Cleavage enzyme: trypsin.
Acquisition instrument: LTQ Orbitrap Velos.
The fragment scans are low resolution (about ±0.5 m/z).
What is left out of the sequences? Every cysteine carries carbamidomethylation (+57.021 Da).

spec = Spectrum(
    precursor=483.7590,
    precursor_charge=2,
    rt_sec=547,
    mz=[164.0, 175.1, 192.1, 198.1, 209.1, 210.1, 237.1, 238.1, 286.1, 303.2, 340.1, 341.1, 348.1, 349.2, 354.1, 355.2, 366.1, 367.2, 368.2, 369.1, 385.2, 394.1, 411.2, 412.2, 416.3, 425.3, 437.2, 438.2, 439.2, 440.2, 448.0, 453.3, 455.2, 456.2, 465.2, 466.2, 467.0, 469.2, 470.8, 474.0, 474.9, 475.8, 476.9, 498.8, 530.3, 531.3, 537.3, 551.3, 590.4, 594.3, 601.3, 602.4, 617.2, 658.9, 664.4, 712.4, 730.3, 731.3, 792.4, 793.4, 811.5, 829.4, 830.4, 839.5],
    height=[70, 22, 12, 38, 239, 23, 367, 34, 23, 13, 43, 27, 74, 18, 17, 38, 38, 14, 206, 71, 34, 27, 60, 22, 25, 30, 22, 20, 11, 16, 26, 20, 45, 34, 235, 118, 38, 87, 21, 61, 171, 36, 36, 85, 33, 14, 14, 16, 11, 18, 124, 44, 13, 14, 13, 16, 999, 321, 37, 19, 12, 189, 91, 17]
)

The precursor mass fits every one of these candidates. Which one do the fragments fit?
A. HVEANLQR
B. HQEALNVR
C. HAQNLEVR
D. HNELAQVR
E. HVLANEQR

Candidate A: HVEANLQR.

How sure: 0.99
Interpreted peaks: [(730.3, "y(6)"), (237.1, "b(2)"), (731.3, "y(6) 13C"), (209.1, "a(2)"), (829.4, "y(7)"), (474.9, "precursor-H2O++"), (601.3, "y(5)"), (830.4, "y(7) 13C"), (348.1, "b(3)-H2O"), (602.4, "y(5) 13C"), (366.1, "b(3)"), (792.4, "b(7)"), (530.3, "y(4)"), (416.3, "y(3)"), (286.1, "y(2)-NH3"), (437.2, "b(4)"), (175.1, "y(1)"), (793.4, "b(7) 13C"), (531.3, "y(4) 13C"), (367.2, "b(3) 13C")]